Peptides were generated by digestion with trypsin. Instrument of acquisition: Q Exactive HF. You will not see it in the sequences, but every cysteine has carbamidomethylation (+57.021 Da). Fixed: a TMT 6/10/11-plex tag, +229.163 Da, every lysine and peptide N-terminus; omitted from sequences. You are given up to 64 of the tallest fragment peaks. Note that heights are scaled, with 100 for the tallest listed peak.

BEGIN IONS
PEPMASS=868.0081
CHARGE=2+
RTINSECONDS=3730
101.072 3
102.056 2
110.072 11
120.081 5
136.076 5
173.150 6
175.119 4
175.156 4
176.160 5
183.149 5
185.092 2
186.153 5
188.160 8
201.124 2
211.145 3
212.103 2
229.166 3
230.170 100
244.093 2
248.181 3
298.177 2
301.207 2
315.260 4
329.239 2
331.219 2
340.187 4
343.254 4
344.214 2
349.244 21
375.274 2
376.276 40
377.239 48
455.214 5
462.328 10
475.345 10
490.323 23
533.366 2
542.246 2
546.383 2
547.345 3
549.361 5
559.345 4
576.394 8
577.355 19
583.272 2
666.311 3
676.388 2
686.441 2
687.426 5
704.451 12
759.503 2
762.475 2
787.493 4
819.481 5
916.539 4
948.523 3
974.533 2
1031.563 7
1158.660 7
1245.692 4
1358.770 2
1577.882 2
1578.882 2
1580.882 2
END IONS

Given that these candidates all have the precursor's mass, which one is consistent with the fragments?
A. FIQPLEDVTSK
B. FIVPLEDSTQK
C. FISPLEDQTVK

Result: C, FISPLEDQTVK.

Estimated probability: 99%
Assignments: 101.072 imm. Q; 102.056 imm. E; 120.081 imm. F; 183.149 int(PL-CO); 185.092 int(SP); 201.124 int(IS); 211.145 int(PL); 230.170 whole tag; 244.093 int(DQ); 298.177 int(ISP); 340.187 int(PLE); 349.244 a1; 376.276 y1; 377.239 b1; 455.214 int(PLED); 462.328 a2; 475.345 y2; 490.323 b2; 549.361 a3; 559.345 b3-H2O; 576.394 y3; 577.355 b3; 583.272 int(PLEDQ); 686.441 y4-H2O; 687.426 y4-NH3; 704.451 y4; 759.503 a5; 787.493 b5; 819.481 y5; 916.539 b6; 948.523 y6; 1031.563 b7; 1158.660 y8; 1245.692 y9; 1358.770 y10